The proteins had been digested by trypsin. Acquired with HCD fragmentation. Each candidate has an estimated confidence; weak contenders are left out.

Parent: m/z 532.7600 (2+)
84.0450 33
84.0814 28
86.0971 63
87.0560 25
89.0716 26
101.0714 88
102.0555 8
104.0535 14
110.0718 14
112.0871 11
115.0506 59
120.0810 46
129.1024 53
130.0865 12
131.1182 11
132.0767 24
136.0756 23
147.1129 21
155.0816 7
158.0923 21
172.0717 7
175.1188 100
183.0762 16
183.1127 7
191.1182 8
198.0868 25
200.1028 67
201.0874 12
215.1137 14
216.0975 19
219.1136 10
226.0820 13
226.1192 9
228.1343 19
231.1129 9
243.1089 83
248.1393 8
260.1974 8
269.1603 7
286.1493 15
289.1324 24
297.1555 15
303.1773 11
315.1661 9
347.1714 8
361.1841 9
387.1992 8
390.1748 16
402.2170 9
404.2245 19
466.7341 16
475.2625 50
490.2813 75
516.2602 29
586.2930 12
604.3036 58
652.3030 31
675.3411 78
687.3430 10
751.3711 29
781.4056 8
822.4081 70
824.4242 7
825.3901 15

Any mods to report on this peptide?
Yes. Modification list: carbamylation on the N-terminus.

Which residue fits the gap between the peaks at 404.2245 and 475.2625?
The residue mass of alanine (A) is 71.0371, which matches the gap of 71.0380.

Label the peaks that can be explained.
- 84.0450: immonium E-18
- 87.0560: a1
- 101.0714: immonium Q
- 102.0555: immonium E
- 112.0871: immonium R-17
- 115.0506: b1
- 120.0810: immonium F
- 158.0923: y1-17
- 175.1188: y1
- 183.0762: internal-AE-18
- 191.1182: internal-FA-28
- 201.0874: internal-AE
- 215.1137: a2
- 219.1136: internal-FA
- 226.0820: b2-17
- 243.1089: b2
- 286.1493: y2-17
- 303.1773: y2
- 347.1714: internal-QFA
- 387.1992: y3-17
- 390.1748: b3
- 404.2245: y3
- 466.7341: y8-18^2
- 475.2625: y4
- 586.2930: y5-18
- 604.3036: y5
- 675.3411: y6
- 822.4081: y7

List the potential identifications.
{"[+43.0058]-AQFAEATQR": 0.99}

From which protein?
E3 UFM1-protein ligase 1 (UFL1, O94874), residues 18 to 26.

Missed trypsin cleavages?
No site was missed.

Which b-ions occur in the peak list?
b1, b2 and b3.

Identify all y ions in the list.
y1, y2, y3, y4, y5, y6 and y7.